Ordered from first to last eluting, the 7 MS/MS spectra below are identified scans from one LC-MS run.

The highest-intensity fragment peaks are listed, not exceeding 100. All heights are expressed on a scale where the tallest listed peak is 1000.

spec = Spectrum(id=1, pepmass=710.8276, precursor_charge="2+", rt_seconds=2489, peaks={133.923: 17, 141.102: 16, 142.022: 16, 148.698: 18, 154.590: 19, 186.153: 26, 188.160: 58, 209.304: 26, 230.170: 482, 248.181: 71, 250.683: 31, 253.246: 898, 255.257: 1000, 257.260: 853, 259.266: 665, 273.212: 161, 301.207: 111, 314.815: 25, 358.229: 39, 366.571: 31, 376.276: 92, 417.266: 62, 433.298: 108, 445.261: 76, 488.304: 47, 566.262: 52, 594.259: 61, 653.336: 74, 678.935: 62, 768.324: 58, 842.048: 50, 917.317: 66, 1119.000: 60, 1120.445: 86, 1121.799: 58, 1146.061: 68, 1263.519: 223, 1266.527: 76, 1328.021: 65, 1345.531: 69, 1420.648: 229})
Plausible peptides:
1) [+229.1629]-AGSC[+45.9877]SSC[+45.9877]AGK[+229.1629] (90%)
Annotated peaks: 230.17 is intact tag; 273.21 is a1; 301.21 is b1; 358.23 is b2; 376.28 is y1; 417.27 is a3; 433.30 is y2; 445.26 is b3; 566.26 is a4; 594.26 is b4; 653.34 is y4; 768.32 is b6; 917.32 is b7; 1120.45 is y9; 1420.65 is prec

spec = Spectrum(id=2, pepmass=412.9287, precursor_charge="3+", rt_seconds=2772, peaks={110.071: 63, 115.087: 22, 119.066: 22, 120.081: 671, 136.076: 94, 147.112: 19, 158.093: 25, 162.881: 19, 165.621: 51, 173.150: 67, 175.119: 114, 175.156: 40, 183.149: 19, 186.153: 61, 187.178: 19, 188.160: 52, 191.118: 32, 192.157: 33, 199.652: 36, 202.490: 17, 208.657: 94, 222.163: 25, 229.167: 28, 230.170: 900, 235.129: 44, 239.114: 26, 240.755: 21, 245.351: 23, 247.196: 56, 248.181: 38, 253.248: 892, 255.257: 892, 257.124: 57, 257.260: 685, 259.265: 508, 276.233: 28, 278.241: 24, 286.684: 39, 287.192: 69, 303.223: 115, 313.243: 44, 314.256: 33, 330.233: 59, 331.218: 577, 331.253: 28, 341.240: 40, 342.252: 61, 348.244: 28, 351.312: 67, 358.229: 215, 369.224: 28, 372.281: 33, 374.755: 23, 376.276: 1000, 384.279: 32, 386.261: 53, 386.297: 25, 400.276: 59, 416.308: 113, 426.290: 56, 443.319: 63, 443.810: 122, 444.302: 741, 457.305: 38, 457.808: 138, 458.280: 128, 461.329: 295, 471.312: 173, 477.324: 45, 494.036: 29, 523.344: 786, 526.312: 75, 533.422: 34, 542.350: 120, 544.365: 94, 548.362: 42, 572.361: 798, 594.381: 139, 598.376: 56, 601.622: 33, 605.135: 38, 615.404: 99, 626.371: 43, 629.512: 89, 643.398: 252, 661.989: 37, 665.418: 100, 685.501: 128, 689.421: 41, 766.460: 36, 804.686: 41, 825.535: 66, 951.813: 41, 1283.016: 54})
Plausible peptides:
1) [TMT6plex]-QIAFATK[TMT6plex] (95%)
Formula: C52[13C]8H99N11[15N]2O14
Annotated peaks: 120.08 is immonium F; 230.17 is intact tag; 330.23 is a1; 358.23 is b1; 376.28 is y1; 443.32 is a2; 471.31 is b2; 477.32 is y2; 542.35 is b3; 548.36 is y3; 689.42 is b4; 766.46 is y5

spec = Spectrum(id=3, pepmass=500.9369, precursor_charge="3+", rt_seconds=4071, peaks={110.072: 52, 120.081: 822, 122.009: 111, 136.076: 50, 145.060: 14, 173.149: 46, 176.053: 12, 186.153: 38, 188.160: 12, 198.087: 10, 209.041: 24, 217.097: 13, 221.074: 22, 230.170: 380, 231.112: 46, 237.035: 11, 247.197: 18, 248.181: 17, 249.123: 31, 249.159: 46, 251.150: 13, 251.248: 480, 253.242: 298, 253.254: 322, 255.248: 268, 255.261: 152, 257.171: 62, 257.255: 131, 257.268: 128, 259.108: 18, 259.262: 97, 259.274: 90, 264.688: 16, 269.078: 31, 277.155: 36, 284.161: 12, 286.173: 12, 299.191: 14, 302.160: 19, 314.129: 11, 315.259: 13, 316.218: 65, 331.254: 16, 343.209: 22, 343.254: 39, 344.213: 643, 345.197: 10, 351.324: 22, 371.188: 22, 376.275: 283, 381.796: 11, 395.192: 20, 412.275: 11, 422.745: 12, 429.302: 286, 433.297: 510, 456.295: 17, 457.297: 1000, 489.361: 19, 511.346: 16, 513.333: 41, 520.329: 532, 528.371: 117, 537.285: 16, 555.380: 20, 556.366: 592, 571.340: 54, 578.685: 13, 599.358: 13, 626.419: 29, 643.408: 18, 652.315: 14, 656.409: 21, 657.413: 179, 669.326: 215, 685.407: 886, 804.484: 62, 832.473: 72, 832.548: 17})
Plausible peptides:
1) [+229.1629]-NLVEFC[+45.9877]SGK[+229.1629] (90%)
Annotated peaks: 120.08 is immonium F; 145.06 is int SG; 209.04 is int C[+45.9877]S-CO; 230.17 is intact tag; 237.04 is int C[+45.9877]S; 316.22 is a1; 344.21 is b1; 376.28 is y1; 429.30 is a2; 433.30 is y2; 457.30 is b2; 520.33 is y3; 528.37 is a3; 556.37 is b3; 657.41 is a4; 669.33 is y4; 685.41 is b4; 804.48 is a5; 832.47 is b5

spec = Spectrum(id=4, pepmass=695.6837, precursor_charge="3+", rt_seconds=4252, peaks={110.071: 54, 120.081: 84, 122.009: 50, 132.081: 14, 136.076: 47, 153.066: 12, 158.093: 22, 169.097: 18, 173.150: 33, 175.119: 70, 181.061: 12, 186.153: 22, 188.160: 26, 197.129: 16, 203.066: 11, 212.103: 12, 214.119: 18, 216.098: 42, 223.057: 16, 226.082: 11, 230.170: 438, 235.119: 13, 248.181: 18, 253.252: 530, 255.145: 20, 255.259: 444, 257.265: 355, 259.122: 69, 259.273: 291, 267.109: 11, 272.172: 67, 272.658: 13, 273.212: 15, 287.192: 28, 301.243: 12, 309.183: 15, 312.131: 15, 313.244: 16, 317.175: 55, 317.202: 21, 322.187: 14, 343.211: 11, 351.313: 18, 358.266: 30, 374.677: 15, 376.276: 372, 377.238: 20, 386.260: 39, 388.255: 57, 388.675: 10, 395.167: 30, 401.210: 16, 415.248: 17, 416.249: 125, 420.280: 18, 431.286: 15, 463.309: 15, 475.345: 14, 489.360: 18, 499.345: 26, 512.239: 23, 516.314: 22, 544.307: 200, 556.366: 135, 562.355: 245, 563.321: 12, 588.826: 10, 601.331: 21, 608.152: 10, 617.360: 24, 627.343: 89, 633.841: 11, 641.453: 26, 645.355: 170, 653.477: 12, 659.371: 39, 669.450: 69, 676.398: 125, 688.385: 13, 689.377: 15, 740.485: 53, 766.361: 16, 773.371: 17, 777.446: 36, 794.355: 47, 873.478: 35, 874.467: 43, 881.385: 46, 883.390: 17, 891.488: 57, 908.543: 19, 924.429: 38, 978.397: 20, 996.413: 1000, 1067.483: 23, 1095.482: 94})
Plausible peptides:
1) [+229.1629]-WQTC[+45.9877]SDVVNTNWK[+229.1629] (90%)
Annotated peaks: 203.07 is int SD; 214.12 is int VN; 216.10 is int NT; 230.17 is intact tag; 358.27 is y1-H2O; 376.28 is y1; 388.26 is a1; 416.25 is b1; 516.31 is a2; 544.31 is b2; 562.36 is y2; 617.36 is a3; 627.34 is b3-H2O; 645.36 is b3; 659.37 is y3-NH3; 676.40 is y3; 766.36 is a4; 777.45 is y4; 794.36 is b4; 873.48 is y5-H2O; 874.47 is y5-NH3; 881.39 is b5; 891.49 is y5; 978.40 is b6-H2O; 996.41 is b6; 1067.48 is a7; 1095.48 is b7

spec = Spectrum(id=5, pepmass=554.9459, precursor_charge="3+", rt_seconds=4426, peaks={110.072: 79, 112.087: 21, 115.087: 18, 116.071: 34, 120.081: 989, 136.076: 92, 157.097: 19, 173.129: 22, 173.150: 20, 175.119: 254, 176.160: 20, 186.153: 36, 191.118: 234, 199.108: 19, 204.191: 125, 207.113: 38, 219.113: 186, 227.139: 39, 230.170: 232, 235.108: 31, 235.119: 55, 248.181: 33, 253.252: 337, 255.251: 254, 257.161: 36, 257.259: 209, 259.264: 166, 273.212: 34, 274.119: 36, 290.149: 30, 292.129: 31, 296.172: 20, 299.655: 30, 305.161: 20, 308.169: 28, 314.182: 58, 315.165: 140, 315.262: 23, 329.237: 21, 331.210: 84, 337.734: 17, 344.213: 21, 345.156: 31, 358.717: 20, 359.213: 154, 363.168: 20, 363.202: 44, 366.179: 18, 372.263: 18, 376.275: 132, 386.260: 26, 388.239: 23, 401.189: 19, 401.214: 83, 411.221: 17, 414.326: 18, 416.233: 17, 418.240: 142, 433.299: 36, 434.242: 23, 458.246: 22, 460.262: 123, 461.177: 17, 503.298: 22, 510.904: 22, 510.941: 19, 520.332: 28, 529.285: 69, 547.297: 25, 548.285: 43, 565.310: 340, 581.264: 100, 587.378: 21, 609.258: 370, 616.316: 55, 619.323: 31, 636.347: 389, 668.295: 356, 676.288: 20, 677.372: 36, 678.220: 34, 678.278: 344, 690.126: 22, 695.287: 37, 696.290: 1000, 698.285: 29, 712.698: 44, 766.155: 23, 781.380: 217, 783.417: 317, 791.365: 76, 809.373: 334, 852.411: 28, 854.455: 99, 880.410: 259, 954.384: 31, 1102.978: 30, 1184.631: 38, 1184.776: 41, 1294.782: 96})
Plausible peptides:
1) [+229.1629]-ETC[+45.9877]SIAFAFSGVR (90%)
Annotated peaks: 112.09 is immonium R-NH3; 120.08 is immonium F; 157.10 is int GV; 175.12 is y1; 191.12 is int AF-CO; 207.11 is int FS-CO; 219.11 is int AF; 230.17 is intact tag; 235.11 is int FS; 257.16 is y2-NH3; 274.12 is int FSG-H2O; 290.15 is int AFA; 292.13 is int FSG; 314.18 is y3-NH3; 331.21 is y3; 359.21 is b1; 363.17 is int AFSG; 366.18 is int FAF; 401.21 is y4-NH3; 418.24 is y4; 460.26 is b2; 547.30 is y5-H2O; 548.29 is y5-NH3; 565.31 is y5; 581.26 is a3; 609.26 is b3; 619.32 is y6-NH3; 636.35 is y6; 668.30 is a4; 678.28 is b4-H2O; 696.29 is b4; 781.38 is a5; 783.42 is y7; 791.37 is b5-H2O; 809.37 is b5; 852.41 is a6; 854.46 is y8; 880.41 is b6

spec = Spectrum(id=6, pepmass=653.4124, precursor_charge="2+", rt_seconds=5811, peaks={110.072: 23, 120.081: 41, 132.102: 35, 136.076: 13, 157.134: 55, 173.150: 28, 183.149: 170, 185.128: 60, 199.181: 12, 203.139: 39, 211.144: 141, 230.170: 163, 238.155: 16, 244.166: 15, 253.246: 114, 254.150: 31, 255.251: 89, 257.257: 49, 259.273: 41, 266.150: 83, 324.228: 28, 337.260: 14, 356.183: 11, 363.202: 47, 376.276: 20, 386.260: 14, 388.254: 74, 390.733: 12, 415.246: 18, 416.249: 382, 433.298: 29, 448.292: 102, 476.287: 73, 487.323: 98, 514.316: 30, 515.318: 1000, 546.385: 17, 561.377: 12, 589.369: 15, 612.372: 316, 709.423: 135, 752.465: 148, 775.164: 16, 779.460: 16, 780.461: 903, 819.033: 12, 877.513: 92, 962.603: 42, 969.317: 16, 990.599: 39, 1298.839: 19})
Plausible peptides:
1) [TMT6plex]-WVPPAPIIAL (99%)
Formula: C63[13C]4H105N12[15N]O13
Annotated peaks: 132.10 is y1; 183.15 is int PI-CO; 185.13 is y2-H2O; 203.14 is y2; 211.14 is int PI; 230.17 is intact tag; 266.15 is int PPA; 324.23 is int PII; 363.20 is int PPAP; 388.25 is a1; 416.25 is b1; 476.29 is int PPAPI; 487.32 is a2; 515.32 is b2; 589.37 is int PPAPII; 612.37 is b3; 709.42 is b4; 752.47 is a5; 780.46 is b5; 877.51 is b6; 962.60 is a7; 990.60 is b7

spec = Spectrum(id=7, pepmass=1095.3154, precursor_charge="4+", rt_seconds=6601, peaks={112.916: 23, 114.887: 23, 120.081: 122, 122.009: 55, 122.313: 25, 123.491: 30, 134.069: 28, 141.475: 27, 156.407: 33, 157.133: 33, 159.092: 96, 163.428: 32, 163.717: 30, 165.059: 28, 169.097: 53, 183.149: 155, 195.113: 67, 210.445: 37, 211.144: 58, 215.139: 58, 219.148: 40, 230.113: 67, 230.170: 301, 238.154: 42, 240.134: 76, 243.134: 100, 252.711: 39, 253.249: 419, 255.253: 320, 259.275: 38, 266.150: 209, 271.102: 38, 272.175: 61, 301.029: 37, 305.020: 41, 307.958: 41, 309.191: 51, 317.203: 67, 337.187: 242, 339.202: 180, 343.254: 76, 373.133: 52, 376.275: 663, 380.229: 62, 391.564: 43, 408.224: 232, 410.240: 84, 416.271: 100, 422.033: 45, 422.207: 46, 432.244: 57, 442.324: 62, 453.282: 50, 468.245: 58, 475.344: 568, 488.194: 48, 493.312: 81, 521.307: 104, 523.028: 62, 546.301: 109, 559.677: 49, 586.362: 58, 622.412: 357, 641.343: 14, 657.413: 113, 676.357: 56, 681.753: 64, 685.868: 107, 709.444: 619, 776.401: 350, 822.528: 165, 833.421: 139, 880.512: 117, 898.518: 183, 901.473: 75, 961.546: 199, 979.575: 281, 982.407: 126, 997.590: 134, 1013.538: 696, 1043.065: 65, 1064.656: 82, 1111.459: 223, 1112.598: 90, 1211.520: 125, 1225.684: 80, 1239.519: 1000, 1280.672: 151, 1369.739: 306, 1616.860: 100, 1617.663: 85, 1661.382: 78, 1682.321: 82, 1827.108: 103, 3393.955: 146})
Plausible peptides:
1) [+229.1629]-SVGSTDGC[+45.9877]EQPPAAALVSNSSNQNMPIQAAIELLSFVK[+229.1629] (90%)
Annotated peaks: 120.08 is immonium F; 230.17 is intact tag; 240.13 is int PAA; 266.15 is int PPA; 317.20 is b1; 337.19 is int PPAA; 339.20 is int PIQ; 376.28 is y1; 408.22 is int PPAAA; 410.24 is int PIQA; 416.27 is b2; 475.34 is y2; 488.19 is int NQNM; 521.31 is int PPAAAL; 622.41 is y3; 709.44 is y4; 776.40 is b6; 822.53 is y5; 833.42 is b7; 1064.66 is y7; 1111.46 is b9; 1211.52 is a10; 1239.52 is b10

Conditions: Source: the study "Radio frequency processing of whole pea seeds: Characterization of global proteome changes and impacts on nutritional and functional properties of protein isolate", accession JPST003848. This one is from Lathyrus oleraceus subsp. oleraceus. Recorded for this sample: material: seed protein isolate. Cleavage enzyme: trypsin. MS/MS acquired on Q Exactive.